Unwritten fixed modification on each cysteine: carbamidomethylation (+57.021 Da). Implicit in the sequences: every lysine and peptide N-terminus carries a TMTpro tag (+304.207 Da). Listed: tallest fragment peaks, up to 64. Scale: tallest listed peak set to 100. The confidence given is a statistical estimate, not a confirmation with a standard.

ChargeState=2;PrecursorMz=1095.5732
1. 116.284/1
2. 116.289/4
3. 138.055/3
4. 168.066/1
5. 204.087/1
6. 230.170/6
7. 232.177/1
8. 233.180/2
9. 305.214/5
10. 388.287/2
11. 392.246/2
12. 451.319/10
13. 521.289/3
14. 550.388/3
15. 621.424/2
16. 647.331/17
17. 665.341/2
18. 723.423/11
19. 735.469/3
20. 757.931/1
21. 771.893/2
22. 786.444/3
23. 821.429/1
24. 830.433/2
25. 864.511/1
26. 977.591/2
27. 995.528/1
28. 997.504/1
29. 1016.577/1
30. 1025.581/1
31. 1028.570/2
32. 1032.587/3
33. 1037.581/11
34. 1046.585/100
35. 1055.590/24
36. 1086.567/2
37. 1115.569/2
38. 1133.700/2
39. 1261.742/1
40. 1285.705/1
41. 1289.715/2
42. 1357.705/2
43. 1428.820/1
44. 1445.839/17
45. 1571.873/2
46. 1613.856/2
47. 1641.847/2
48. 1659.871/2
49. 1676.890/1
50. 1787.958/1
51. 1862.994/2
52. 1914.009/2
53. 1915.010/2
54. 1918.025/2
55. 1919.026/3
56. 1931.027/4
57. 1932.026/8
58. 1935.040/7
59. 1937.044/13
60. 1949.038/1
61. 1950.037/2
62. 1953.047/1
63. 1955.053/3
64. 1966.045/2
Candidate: SEGS[Phospho]PSQRLENAVK
ID confidence: very strong, 99%
Molecular formula: C77[13C]14H155N22[15N]4O33P | Monoisotopic mass: 2189.1339 Da | Precursor mass error: -0.9 ppm | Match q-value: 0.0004 | Organism: Homo sapiens | Observed mass: 2189.132 Da | Order taken from the database: G3-S4, P5-Q7
Peaks accounted for:
305.214	whole tag
392.246	b1
451.319	y1
521.289	b2
550.388	y2
621.424	y3
647.331	b4-H3PO4
723.423	y10^2+
735.469	y4
757.931	y11-H3PO4^2+
771.893	b12-H3PO4^2+
786.444	y12-H3PO4^2+
821.429	b13-H3PO4^2+
864.511	y5
977.591	y6
1046.585	parent-H3PO4^2+
1086.567	parent-H2O^2+
1115.569	b8-H3PO4
1133.700	y7
1357.705	b10-H3PO4
1428.820	y10-NH3
1445.839	y10
1571.873	y12-H3PO4
1641.847	b13-H3PO4

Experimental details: The sample was prepared from Homo sapiens. Sample conditions: strain: HEC-50B; material: cells; time: 12 days culture; extract: phosphopeptides (Fe-NTA enrichment); mixed conditions: wild type and MAPK14 knockout, 2D monolayer and 3D spheroid; fraction: 2. The protease used was trypsin. Tandem mass spectra were obtained on Orbitrap Exploris 480 by means of HCD fragmentation.